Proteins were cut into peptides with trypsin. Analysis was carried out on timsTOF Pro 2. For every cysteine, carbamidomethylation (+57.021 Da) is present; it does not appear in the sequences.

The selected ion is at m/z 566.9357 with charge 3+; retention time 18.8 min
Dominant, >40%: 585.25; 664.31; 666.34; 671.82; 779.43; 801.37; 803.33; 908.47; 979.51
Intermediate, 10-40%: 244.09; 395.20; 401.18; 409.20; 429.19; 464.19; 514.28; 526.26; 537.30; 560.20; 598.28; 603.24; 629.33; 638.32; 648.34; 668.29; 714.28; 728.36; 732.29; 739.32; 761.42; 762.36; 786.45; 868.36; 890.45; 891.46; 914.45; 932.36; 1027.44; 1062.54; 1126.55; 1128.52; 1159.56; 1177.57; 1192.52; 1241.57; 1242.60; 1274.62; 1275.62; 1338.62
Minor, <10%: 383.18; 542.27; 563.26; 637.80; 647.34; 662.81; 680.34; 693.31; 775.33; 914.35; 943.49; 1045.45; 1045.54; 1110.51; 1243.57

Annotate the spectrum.
y6+	801.37
y11++	671.82
y5+	664.31
y12++	728.36
b2+	244.09
y7+	914.45
y10++	598.28
y3+	464.19
y8++	526.26
int. GSHL	395.20
y6++	401.18
int. FGSH	429.19
y4+	563.26
y11-H2O++	662.81

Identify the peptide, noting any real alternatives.
#1 DQIFGSHLHTVCER, probability 0.99

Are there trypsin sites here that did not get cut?
No.

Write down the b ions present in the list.
b2.